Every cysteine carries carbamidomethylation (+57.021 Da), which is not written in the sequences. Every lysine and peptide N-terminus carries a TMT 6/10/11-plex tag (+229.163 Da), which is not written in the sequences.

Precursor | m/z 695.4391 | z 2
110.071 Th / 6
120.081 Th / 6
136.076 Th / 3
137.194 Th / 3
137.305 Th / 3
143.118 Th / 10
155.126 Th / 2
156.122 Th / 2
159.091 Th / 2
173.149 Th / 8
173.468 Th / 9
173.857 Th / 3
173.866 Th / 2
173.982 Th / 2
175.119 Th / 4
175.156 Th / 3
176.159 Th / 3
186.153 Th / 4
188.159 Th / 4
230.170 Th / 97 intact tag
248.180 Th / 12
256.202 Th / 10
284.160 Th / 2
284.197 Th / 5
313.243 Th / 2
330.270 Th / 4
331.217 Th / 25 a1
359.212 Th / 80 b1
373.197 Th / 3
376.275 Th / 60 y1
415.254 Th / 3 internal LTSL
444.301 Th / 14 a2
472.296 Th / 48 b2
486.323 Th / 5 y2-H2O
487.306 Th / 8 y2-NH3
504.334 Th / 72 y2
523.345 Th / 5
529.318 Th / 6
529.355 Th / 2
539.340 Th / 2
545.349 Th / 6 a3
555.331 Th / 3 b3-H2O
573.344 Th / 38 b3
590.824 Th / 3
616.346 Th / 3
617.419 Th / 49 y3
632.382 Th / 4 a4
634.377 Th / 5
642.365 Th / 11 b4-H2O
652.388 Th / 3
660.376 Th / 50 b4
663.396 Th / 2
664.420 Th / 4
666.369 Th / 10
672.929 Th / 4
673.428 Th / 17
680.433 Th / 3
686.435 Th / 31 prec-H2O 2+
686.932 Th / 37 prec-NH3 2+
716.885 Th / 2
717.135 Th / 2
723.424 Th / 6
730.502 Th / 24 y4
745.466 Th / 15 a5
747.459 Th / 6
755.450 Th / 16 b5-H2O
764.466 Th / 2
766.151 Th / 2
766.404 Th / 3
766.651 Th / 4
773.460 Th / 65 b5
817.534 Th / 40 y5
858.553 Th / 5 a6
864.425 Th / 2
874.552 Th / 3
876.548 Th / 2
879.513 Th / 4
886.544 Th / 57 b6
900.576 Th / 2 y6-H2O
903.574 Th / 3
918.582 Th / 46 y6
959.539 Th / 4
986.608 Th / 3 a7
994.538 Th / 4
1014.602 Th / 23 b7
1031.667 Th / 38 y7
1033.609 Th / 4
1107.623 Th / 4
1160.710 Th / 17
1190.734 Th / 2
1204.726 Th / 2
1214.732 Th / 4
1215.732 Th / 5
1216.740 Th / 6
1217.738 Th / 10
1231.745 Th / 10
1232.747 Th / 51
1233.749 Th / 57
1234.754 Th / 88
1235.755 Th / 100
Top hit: ELTSLIQK
Est. probability: 99%
Modified residues: only the fixed ones | Chemical formula: C57[13C]8H114N12[15N]2O18 | Cleavages seen: 7 of 7 | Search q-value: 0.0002 | From protein: 40S ribosomal protein S3 (CTHT_0026360, G0S6I7) | Residues: 71-78 | Stretches of unproven order: none

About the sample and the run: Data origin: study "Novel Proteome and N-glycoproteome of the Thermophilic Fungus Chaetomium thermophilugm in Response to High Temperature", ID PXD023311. The sample was obtained from Thermochaetoides thermophila. The sample: strain: CGMCC 3.17990; material: mycelium; medium: CCM medium; time: 3 days growth; temperature: 30, 50 and 55 °C mixed in one TMT set; fraction: 15. The proteins underwent trypsin digestion. Precursors were fragmented using HCD; instrument: Q Exactive Plus.